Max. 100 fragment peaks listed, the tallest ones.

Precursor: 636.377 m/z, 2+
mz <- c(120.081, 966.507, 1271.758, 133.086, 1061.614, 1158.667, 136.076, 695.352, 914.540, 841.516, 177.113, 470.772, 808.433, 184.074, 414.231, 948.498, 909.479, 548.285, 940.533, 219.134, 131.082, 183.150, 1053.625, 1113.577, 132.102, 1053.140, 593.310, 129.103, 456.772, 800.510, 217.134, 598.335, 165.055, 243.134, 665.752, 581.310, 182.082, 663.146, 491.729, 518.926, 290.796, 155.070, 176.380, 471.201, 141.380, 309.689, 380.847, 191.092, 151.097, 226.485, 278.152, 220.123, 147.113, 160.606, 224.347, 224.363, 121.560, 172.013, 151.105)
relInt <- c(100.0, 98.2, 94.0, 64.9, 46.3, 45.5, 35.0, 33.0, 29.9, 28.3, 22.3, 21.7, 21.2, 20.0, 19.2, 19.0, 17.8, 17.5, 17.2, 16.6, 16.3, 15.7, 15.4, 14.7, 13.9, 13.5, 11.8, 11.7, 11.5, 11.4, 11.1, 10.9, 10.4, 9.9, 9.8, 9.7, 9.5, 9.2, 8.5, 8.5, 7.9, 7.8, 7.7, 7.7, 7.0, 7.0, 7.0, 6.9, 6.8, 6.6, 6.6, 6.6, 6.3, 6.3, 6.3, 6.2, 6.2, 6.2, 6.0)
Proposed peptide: LPFNAQRIISL, secure
Molecular formula: C59H98N16O15; Calculated monoisotopic mass: 1270.7398 Da; Share of listed intensity explained: 31%; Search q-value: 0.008; Protein: Transcription regulator protein BACH1 (BACH1, O14867); Measured neutral mass: 1270.739 Da; Order not fixed by the main ion series: A5-R7
Assigned peaks: imm F = 120.081, y1 = 132.102, a2 = 183.150, y2 = 219.134, b7^2 = 414.231, b8^2 = 470.772, y7 = 800.510, y8 = 914.540, b8 = 940.533, b9 = 1053.625, y9 = 1061.614, y10 = 1158.667
Likely also present: SAFGTLNWFTK (2+, m/z 636.33): y1 = 147.113, y4 = 581.310, y5 = 695.352, y6 = 808.433, y7 = 909.479, y8 = 966.507, y9 = 1113.577

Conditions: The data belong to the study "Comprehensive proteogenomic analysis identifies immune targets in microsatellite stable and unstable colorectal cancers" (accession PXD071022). The specimen is from Homo sapiens. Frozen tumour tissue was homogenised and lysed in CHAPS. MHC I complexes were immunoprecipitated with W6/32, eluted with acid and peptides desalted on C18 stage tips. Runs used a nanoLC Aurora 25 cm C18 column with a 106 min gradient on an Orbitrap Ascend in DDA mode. The sample: material: primary tumor tissue (colon); clinical group: colorectal adenocarcinoma; extract: HLA class I peptides (W6/32 immunoprecipitation). Keep in mind that nobody digested this sample with a protease before measuring it. Mass spectrometer: Orbitrap Ascend.